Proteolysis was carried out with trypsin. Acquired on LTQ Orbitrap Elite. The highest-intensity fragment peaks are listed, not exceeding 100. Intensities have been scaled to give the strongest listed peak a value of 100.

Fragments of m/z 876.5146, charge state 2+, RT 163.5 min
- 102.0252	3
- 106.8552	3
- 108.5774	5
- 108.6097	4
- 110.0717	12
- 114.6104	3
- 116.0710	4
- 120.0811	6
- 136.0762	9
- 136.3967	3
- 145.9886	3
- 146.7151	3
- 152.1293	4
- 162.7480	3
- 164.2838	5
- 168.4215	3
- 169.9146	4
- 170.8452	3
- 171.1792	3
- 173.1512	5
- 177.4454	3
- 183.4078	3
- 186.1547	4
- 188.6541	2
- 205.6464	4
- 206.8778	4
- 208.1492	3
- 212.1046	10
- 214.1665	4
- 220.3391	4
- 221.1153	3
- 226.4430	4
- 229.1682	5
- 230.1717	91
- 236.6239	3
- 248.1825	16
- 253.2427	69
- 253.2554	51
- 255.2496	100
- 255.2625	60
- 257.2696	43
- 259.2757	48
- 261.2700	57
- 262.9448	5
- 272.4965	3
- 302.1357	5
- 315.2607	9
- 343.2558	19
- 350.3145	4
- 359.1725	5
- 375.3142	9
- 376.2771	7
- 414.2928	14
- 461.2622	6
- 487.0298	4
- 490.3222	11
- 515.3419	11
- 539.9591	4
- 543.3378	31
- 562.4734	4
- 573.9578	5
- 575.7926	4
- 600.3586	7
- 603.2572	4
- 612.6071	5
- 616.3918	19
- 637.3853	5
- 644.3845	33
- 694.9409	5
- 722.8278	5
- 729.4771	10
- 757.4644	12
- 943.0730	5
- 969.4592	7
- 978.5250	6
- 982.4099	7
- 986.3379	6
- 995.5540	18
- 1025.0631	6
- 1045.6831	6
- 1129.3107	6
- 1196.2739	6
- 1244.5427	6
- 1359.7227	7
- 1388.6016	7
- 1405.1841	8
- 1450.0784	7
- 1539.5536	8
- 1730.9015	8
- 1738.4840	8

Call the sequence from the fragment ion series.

With m/z 876.5146 and charge 2+, the precursor has a neutral mass of 1751.015 Da.

y-ion ladder, read starting at the C-terminus, from H2O plus a proton (19.018):
y1 376.2771: +357.2593 = K(+229.16)
y2 490.3222: +114.0451 = N
y3 637.3853: +147.0631 = F
y 995.5540: +358.1687 = residues left unassigned
Subtract the last y ion from the whole peptide (MH+): 756.47 = residues left unassigned

b series, reading in from the N-terminus, initial value a proton (1.007):
b1 343.2558: +342.2485 = L/I with the terminal +229.16
b2 414.2928: +71.0370 = A
b3 543.3378: +129.0450 = E
b4 644.3845: +101.0467 = T
b5 757.4644: +113.0799 = L/I

What the steps support is [+229.1629]-LAETL[gap 358.1687]FNK[+229.1629]; they leave the rest open. L = Leu or Ile.

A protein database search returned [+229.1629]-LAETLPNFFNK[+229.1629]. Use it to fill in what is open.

358.1687: PNF, 358.164 by calculation
Whole peptide: calculated 1751.002 Da, measured 1751.015.

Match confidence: firm
Annotation: Imm-F = 120.08, intact tag = 230.17, a1 = 315.26, b1 = 343.26, y1 = 376.28, b2 = 414.29, y2 = 490.32, a3 = 515.34, b3 = 543.34, a4 = 616.39, y3 = 637.39, b4 = 644.38, a5 = 729.48, b5 = 757.46, y6-NH3 = 978.53, y6 = 995.55, b10-NH3 = 1359.72